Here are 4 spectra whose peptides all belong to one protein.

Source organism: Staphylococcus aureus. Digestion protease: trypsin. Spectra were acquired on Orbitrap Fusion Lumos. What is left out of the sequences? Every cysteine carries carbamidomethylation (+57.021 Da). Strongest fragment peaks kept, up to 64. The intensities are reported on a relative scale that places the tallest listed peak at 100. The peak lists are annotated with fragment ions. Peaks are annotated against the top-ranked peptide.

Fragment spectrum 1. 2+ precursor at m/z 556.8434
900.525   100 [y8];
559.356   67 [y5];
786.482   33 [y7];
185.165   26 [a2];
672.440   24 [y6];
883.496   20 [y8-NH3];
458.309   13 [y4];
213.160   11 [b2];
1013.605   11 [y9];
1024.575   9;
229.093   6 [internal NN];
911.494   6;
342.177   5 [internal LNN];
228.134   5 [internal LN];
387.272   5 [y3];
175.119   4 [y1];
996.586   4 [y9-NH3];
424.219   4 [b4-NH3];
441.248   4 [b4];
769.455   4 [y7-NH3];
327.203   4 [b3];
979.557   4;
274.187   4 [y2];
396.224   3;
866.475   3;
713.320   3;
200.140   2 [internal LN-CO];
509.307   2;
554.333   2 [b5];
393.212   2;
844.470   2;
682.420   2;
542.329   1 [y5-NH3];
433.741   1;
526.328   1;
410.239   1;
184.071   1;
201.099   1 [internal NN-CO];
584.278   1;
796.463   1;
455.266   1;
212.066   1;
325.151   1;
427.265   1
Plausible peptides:
#1 VLNNITAIVR	0.99

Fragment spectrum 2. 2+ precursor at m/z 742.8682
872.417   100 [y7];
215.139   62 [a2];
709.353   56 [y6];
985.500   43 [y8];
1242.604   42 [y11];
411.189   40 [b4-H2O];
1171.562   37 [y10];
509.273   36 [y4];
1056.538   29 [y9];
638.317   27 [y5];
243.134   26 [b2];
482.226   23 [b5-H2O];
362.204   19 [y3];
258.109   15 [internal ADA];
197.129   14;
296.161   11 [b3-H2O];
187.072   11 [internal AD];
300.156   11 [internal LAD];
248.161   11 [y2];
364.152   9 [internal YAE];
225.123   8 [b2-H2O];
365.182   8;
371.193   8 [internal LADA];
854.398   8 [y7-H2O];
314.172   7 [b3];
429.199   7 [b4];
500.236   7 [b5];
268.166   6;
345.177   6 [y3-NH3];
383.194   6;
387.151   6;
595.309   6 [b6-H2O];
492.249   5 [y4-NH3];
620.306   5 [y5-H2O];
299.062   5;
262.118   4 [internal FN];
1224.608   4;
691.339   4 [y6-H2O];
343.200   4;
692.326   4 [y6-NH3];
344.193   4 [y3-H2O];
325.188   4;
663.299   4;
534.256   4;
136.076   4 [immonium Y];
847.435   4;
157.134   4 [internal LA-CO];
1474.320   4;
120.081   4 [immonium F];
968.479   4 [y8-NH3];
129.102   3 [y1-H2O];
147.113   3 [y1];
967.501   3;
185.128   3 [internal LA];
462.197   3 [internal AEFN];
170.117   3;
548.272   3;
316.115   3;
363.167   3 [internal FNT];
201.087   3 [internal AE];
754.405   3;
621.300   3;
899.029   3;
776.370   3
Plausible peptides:
#1 ELADALYAEFNTK	0.99

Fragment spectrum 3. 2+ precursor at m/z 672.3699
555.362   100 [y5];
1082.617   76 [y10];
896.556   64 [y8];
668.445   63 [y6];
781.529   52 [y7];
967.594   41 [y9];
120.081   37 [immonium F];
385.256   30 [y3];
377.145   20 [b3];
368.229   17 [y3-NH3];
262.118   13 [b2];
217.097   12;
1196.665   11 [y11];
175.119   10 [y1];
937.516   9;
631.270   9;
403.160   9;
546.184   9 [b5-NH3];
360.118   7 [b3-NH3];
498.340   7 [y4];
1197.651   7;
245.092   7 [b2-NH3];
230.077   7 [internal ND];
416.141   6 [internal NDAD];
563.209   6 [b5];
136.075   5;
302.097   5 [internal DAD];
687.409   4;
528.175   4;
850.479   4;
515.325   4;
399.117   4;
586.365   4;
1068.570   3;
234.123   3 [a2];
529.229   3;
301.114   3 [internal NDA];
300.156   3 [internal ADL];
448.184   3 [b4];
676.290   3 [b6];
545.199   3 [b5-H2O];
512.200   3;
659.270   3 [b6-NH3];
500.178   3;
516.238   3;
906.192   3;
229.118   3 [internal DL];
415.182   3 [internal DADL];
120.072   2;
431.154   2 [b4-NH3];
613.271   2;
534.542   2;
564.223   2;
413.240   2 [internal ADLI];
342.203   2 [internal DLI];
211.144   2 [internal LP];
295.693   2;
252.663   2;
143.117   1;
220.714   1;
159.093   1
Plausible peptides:
#1 FNDADLIGLPLR	0.99

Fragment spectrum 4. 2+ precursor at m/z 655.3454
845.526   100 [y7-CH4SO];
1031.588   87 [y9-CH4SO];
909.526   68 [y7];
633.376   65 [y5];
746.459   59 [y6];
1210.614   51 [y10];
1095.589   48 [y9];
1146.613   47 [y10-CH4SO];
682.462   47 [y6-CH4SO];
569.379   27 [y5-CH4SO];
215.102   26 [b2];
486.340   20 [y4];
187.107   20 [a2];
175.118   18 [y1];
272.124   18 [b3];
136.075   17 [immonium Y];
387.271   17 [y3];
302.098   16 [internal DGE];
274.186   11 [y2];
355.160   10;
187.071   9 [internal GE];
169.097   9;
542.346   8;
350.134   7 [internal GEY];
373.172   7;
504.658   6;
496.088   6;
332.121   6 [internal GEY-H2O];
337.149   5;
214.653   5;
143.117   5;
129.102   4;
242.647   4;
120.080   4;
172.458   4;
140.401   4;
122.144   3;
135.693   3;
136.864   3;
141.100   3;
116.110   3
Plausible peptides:
#1 VDGEYIM(+15.99)VLVR	0.99

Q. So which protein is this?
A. Proline--tRNA ligase (proS, Q99UK9).

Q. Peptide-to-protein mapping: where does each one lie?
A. VLNNITAIVR (49-58), VDGEYIMVLVR (285-295), ELADALYAEFNTK (486-498), FNDADLIGLPLR (514-525).

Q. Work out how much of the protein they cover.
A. Covered: 46 of 567 residues = 8%.